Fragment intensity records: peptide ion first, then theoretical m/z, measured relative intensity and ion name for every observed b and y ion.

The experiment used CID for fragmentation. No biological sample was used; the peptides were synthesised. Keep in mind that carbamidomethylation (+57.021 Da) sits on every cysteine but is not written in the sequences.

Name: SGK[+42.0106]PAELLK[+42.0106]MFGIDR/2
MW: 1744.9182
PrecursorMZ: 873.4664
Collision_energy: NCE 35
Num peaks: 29
290.1459 9 y(2)
315.1663 32 b(3)
403.2299 10 y(3)
412.2191 2 b(4)
460.2514 47 y(4)
483.2562 5 b(5)
607.3198 41 y(5)
612.2988 8 b(6)
643.8443 2 b(11)(2+)
716.3868 56 y(12)(2+)
725.3828 15 b(7)
728.8970 2 b(13)(2+)
738.3604 66 y(6)
786.4105 3 b(14)(2+)
801.4396 20 y(13)(2+)
829.9504 2 y(14)(2+)
838.4669 22 b(8)
908.4658 42 y(7)
1008.5724 36 b(9)
1021.5499 27 y(8)
1134.6340 21 y(9)
1139.6129 25 b(10)
1263.6765 8 y(10)
1286.6813 31 b(11)
1334.7137 3 y(11)
1343.7028 6 b(12)
1431.7665 100 y(12)
1456.7869 11 b(13)
1571.8138 5 b(14)

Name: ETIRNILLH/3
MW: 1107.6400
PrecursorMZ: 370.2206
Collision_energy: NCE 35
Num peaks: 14
156.0768 16 y(1)
191.6261 2 y(3)(2+)
248.1681 2 y(4)(2+)
269.1608 10 y(2)
307.6665 2 b(5)(2+)
344.1816 1 b(3)
364.2085 49 b(6)(2+)
382.2449 100 y(3)
383.2401 32 y(6)(2+)
439.7822 2 y(7)(2+)
477.2926 5 b(8)(2+)
490.3060 2 y(8)(2+)
495.3289 3 y(4)
609.3719 1 y(5)

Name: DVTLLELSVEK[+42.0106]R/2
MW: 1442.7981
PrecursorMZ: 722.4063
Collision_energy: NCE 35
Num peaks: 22
215.1026 1 b(2)
316.1503 5 b(3)
345.2245 28 y(2)
429.2344 10 b(4)
474.2671 87 y(3)
542.3184 22 b(5)
564.8348 2 y(9)(2+)
573.3355 65 y(4)
615.3586 14 y(10)(2+)
635.3505 1 b(11)(2+)
660.3675 100 y(5)
671.3610 34 b(6)
773.4516 45 y(6)
784.4451 64 b(7)
871.4771 49 b(8)
902.4942 61 y(7)
970.5455 11 b(9)
1015.5782 32 y(8)
1099.5881 20 b(10)
1128.6624 6 y(9)
1229.7100 3 y(10)
1269.6936 21 b(11)

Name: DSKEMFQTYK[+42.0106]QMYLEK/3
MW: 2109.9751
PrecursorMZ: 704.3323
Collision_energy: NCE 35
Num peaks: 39
230.6055 2 b(4)(2+)
276.1554 14 y(2)
296.1258 5 b(5)(2+)
331.1612 5 b(3)
342.1753 4 y(5)(2+)
369.6600 2 b(6)(2+)
389.2395 17 y(3)
406.2046 8 y(6)(2+)
433.6893 5 b(7)(2+)
460.2038 4 b(4)
484.2131 6 b(8)(2+)
491.2573 14 y(7)(2+)
552.3028 33 y(4)
565.7448 12 b(9)(2+)
572.7890 82 y(8)(2+)
591.2443 29 b(5)
623.3128 30 y(9)(2+)
650.7975 31 b(10)(2+)
683.3433 40 y(5)
687.3421 100 y(10)(2+)
714.8268 7 b(11)(2+)
738.3127 18 b(6)
760.8763 16 y(11)(2+)
780.3471 21 b(12)(2+)
811.4019 44 y(6)
826.3965 7 y(12)(2+)
861.8787 35 b(13)(2+)
866.3713 22 b(7)
890.9178 5 y(13)(2+)
918.4208 43 b(14)(2+)
954.9653 11 y(14)(2+)
967.4189 13 b(8)
981.5074 45 y(7)
982.9421 81 b(15)(2+)
998.4814 3 y(15)(2+)
1130.4823 9 b(9)
1144.5707 11 y(8)
1245.6184 12 y(9)
1300.5878 4 b(10)

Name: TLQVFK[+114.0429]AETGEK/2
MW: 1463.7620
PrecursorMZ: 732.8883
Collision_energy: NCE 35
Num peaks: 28
215.1390 3 b(2)
276.1554 2 y(2)
333.1768 10 y(3)
343.1976 21 b(3)
416.2398 10 b(6)(2+)
434.2245 28 y(4)
438.7247 4 y(7)(2+)
442.2660 19 b(4)
512.2589 6 y(8)(2+)
516.2797 2 b(8)(2+)
561.7931 5 y(9)(2+)
563.2672 21 y(5)
566.8035 1 b(9)(2+)
589.3344 15 b(5)
625.8224 50 y(10)(2+)
634.3043 63 y(6)
659.8355 3 b(11)(2+)
682.3644 6 y(11)(2+)
831.4723 25 b(6)
876.4421 50 y(7)
902.5094 10 b(7)
1023.5106 100 y(8)
1031.5520 15 b(8)
1122.5790 61 y(9)
1132.5997 10 b(9)
1189.6212 2 b(10)
1250.6376 19 y(10)
1318.6637 11 b(11)

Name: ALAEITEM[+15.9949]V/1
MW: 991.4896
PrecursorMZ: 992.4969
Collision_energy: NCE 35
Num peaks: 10
385.2082 7 b(4)
394.1642 5 y(3)
495.2119 36 y(4)
498.2922 15 b(5)
599.3399 18 b(6)
608.2960 23 y(5)
728.3825 55 b(7)
737.3386 10 y(6)
808.3757 17 y(7)
875.4179 100 b(8)